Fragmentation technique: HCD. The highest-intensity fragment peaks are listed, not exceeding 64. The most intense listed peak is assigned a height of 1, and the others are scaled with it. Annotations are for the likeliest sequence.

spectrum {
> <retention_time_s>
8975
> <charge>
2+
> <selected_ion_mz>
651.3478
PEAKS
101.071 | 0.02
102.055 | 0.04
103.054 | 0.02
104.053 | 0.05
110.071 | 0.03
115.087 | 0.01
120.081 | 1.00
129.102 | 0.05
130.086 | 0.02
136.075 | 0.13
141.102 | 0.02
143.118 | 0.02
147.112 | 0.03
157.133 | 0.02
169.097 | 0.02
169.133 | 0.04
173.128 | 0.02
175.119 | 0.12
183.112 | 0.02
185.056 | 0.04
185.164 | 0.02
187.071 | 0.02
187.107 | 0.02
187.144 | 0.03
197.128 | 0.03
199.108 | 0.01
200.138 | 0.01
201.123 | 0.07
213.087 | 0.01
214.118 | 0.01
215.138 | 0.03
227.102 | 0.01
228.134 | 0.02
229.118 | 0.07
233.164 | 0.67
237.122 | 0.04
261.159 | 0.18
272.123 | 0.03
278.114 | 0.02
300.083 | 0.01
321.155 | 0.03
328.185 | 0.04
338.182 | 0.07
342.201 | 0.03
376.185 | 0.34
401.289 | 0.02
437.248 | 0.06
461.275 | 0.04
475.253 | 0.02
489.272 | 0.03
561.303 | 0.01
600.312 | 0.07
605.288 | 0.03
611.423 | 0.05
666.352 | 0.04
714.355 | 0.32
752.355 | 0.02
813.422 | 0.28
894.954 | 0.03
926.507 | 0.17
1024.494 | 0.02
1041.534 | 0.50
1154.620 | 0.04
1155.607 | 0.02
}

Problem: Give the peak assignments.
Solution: 175.119: y(1) +R, 338.182: y(2) +Y, 437.248: y(3) +V, 600.312: y(4) +Y, 714.355: y(5) +N, 813.422: y(6) +V, 926.507: y(7) +L, 1041.534: y(8) +D, 1154.620: y(9) +L, 261.159: b(2) +FL, 376.185: b(3) +D, 489.272: b(4) +L, 321.155: y(2)-NH3, 233.164: a(2), 461.275: a(4), 201.123: int(LD-CO), 214.118: int(VN), 229.118: int(LD), 278.114: int(NY), 328.185: int(DLV), 342.201: int(LDL), 120.081: Imm-F, 136.075: Imm-Y

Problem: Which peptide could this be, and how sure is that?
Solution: FLDLVNYVYR - confident, 99%

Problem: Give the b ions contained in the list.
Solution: b2, b3 and b4.